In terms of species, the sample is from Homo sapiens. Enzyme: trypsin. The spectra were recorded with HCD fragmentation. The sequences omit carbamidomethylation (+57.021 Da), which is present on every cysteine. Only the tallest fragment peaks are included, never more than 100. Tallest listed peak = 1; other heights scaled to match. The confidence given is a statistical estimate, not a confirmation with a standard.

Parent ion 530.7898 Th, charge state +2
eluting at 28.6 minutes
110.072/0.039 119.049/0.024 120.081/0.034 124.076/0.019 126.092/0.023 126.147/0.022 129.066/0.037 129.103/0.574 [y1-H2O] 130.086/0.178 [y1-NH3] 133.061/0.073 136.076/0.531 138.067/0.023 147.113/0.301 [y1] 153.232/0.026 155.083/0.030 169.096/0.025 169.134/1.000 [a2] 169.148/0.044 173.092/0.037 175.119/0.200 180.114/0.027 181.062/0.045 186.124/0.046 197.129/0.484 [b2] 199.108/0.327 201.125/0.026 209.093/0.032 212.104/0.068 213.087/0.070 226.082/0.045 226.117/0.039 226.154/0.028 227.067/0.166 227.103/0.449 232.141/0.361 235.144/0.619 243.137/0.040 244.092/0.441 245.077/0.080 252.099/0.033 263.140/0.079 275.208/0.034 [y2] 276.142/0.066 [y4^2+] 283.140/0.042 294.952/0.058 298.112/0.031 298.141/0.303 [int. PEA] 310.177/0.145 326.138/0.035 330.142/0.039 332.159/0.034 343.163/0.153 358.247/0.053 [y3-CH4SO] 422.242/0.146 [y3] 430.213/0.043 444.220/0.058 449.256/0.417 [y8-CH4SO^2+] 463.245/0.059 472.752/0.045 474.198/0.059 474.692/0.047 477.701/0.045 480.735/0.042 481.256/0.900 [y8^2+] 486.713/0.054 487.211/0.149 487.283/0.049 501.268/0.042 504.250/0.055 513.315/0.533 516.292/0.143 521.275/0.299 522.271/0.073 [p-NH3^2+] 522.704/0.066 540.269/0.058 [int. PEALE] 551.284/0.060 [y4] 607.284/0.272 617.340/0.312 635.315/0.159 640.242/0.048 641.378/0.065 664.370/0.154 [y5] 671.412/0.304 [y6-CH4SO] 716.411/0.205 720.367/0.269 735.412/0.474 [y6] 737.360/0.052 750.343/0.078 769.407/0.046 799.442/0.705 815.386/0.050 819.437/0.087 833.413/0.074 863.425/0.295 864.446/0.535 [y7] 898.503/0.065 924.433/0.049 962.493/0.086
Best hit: VPEALEM[Oxidation]KK
ID confidence: 99%
Mods: oxidation on M7; Chemical formula: C46H81N11O15S; Intensity explained: 39%; Protein: Gamma-aminobutyric acid receptor subunit alpha-3 (GABRA3, P34903); Protein's organism: Homo sapiens; Observed mass: 1059.565 Da; Residues whose order the peaks leave open: none